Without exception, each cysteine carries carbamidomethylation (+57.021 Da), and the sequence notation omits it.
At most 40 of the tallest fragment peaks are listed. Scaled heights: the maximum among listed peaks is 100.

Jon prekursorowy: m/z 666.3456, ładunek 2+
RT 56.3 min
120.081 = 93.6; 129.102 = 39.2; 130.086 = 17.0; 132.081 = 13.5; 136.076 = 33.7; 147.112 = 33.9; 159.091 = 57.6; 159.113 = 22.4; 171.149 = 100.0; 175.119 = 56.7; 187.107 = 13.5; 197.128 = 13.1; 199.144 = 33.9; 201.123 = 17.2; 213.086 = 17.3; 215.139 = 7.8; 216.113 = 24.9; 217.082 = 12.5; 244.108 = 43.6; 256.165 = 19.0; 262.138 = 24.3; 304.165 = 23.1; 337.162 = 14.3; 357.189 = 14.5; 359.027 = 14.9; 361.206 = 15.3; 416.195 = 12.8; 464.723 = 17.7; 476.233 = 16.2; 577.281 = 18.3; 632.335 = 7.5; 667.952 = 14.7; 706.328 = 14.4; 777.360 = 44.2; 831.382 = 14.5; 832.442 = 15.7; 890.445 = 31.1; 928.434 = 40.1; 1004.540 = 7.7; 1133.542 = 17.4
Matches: {"VVGWIAETDVDK": 0.99}
Calculated mass: 1330.6769 Da; Protein match: Uncharacterized protein (PHATRDRAFT_47263, B7G3S5); Residues: 332-343
Annotated peaks: a2 (171.15); Imm-W (159.09); y7 (777.36); GW internal (244.11); y1-H2O (129.10); b2 (199.14); y1 (147.11); y8 (890.45); GW-CO internal (216.11); y2 (262.14); b3 (256.17); y5 (577.28); y10 (1133.54); y1-NH3 (130.09); y4 (476.23); y3 (361.21); GWI internal (357.19); y6 (706.33); TD internal (217.08)

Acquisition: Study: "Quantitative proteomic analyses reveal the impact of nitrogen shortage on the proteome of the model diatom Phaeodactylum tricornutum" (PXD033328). In terms of species, the sample is from Phaeodactylum tricornutum. Conditions of this sample: strain: Pt1 CCMP2561; material: cells; time: 7 days. Enzyme: trypsin. Data were collected with HCD fragmentation on Q Exactive HF.